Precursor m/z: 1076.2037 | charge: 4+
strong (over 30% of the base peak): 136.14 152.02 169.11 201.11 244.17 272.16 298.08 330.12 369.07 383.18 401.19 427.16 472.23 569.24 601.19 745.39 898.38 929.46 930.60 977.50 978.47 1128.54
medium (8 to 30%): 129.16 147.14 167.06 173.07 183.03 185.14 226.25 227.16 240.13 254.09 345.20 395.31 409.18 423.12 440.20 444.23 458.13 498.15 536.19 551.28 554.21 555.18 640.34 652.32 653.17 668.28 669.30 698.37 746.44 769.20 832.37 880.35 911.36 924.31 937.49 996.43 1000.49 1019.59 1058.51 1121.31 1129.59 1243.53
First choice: not identified

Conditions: Sample: Mus musculus. The experiment used Orbitrap Fusion Lumos as its mass spectrometer. Expect fragment mass errors of up to 0.5 m/z.